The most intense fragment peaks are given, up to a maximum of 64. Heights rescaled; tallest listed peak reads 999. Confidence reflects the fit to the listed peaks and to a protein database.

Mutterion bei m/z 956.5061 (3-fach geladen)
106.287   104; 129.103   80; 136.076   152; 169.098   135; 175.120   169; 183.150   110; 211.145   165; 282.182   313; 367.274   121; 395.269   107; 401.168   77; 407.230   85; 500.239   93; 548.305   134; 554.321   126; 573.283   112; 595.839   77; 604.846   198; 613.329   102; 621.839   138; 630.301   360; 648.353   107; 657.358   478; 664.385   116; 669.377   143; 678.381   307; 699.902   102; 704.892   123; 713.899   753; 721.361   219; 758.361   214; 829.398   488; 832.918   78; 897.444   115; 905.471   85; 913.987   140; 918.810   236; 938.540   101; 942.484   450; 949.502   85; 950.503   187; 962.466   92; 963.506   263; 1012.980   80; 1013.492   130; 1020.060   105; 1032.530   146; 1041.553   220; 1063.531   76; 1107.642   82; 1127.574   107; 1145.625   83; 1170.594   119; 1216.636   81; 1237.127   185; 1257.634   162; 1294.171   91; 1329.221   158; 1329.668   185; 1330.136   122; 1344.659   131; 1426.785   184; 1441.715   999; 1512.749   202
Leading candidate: IPALGYKGGLHTFAPSSEVIAQGPWDR
ID confidence: very high
Not ruled out: none
Chemical formula: C132H199N35O37
Theoretical neutral mass: 2866.4766 Da
Error: +6.9 ppm
Bonds covered: 18 of 26
From protein: OmpA family protein (DVU_1422, Q72C62)
Residues: 86-112
Neutral mass: 2866.496 Da
Assigned peaks:
106.287   104 "unknown"; 129.103   80 "unknown"; 136.076   152 "immonium Y"; 169.098   135 "int(PA)"; 175.120   169 "y1"; 183.150   110 "a2"; 211.145   165 "b2"; 282.182   313 "b3"; 367.274   121 "a4"; 395.269   107 "b4"; 401.168   77 "int(PSSE)"; 407.230   85 "unknown"; 500.239   93 "int(PSSEV)"; 548.305   134 "unknown"; 554.321   126 "b11²⁺"; 573.283   112 "y4"; 595.839   77 "b12-H2O²⁺"; 604.846   198 "b12²⁺"; 613.329   102 "unknown"; 621.839   138 "unknown"; 630.301   360 "y5"; 648.353   107 "unknown"; 657.358   478 "unknown"; 664.385   116 "unknown"; 669.377   143 "b13-H2O²⁺"; 678.381   307 "b13²⁺"; 699.902   102 "unknown"; 704.892   123 "b14-H2O²⁺"; 713.899   753 "b14²⁺"; 721.361   219 "y13²⁺"; 758.361   214 "y6"; 829.398   488 "y7"; 832.918   78 "unknown"; 897.444   115 "unknown"; 905.471   85 "b18-NH3²⁺"; 913.987   140 "b18²⁺"; 918.810   236 "y26³⁺"; 938.540   101 "unknown"; 942.484   450 "y8"; 949.502   85 "unknown"; 950.503   187 "precursor-H2O³⁺"; 962.466   92 "unknown"; 963.506   263 "b19²⁺"; 1012.980   80 "unknown"; 1013.492   130 "unknown"; 1020.060   105 "b20²⁺"; 1032.530   146 "unknown"; 1041.553   220 "y9"; 1063.531   76 "unknown"; 1107.642   82 "b11"; 1127.574   107 "unknown"; 1145.625   83 "unknown"; 1170.594   119 "y10"; 1216.636   81 "unknown"; 1237.127   185 "y23²⁺"; 1257.634   162 "y11"; 1294.171   91 "unknown"; 1329.221   158 "unknown"; 1329.668   185 "unknown"; 1330.136   122 "unknown"; 1344.659   131 "y12"; 1426.785   184 "b14"; 1441.715   999 "y13"; 1512.749   202 "y14"

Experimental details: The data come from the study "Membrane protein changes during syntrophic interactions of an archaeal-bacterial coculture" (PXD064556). The study's record names Nitratidesulfovibrio vulgaris str. Hildenborough and Methanococcus maripaludis S2. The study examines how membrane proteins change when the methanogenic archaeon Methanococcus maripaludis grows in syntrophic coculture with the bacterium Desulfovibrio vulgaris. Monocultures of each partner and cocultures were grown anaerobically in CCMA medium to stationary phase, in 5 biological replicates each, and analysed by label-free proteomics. Protease used: trypsin. Peptides were fragmented with HCD and the spectra were recorded on Orbitrap Exploris 480.